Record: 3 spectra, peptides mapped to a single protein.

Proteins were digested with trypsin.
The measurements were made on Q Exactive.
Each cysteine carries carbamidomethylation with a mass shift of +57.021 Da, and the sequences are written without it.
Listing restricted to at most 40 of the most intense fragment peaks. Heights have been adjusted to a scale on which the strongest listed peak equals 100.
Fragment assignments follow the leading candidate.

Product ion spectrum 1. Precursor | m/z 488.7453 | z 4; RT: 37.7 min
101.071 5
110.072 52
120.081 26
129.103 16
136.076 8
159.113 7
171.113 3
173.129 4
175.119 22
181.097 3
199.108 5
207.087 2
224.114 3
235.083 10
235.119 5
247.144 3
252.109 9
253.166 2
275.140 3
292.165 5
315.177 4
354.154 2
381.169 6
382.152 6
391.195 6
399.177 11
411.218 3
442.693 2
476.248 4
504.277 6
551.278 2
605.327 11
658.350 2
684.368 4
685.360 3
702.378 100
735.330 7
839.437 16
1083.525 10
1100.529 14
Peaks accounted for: 175.119 (y1 +R); 391.195 (y3 +TD); 504.277 (y4 +I); 605.327 (y5 +T); 702.378 (y6 +P); 839.437 (y7 +H); 292.165 (b2 +KY); 684.368 (y6-H2O); 685.360 (y6-NH3); 411.218 (y7-H2O++); 1083.525 (y9-NH3); 275.140 (b2-NH3); 476.248 (b4-H2O); 735.330 (b7-H2O); 171.113 (internal-PT-CO); 181.097 (internal-PT-H2O); 199.108 (internal-PT); 224.114 (internal-NH-CO); 235.119 (internal-HP); 247.144 (internal-VF); 252.109 (internal-NH); 399.177 (internal-FNH); 110.072 (imm. H); 120.081 (imm. F); 136.076 (imm. Y)
Top hit: KYTTDGSVFNHPTITDR, 99%

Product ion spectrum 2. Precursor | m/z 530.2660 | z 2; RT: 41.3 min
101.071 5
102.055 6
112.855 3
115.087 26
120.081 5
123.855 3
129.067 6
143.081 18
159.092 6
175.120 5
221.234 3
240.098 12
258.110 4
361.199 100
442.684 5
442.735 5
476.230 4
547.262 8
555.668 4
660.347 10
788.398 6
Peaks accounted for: 175.120 (y1 +R); 361.199 (y2 +W); 476.230 (y3 +D); 547.262 (y4 +A); 660.347 (y5 +L); 788.398 (y6 +Q); 143.081 (b2 +AA); 115.087 (a2); 240.098 (internal-EQ-H2O); 258.110 (internal-EQ); 101.071 (imm. Q); 102.055 (imm. E); 159.092 (imm. W)
Top hit: AAEQLADWR, 99%

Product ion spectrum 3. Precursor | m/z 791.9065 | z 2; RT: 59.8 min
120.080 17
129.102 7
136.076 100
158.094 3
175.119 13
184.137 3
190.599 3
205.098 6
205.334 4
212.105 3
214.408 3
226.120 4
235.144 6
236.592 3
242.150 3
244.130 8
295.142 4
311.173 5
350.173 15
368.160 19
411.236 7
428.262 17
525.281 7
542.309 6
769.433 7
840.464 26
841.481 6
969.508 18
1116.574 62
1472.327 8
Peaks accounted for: 175.119 (y1 +R); 428.262 (y4 +PGV); 542.309 (y5 +N); 769.433 (y7 +NI); 840.464 (y8 +A); 969.508 (y9 +E); 1116.574 (y10 +F); 205.098 (b2 +FG); 368.160 (b3 +Y); 158.094 (y1-NH3); 411.236 (y4-NH3); 525.281 (y5-NH3); 212.105 (internal-NP); 120.080 (imm. F); 136.076 (imm. Y)
Top hit: FGYVFEANINPGVR, 99%

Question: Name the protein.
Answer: Uncharacterized protein (HMPREF9195_00920, A0AA87NTH5, Treponema medium).

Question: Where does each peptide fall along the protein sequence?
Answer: KYTTDGSVFNHPTITDR (448-464), FGYVFEANINPGVR (516-529), AAEQLADWR (562-570).

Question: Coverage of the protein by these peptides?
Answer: Coverage: 40 of 590 residues, 7%.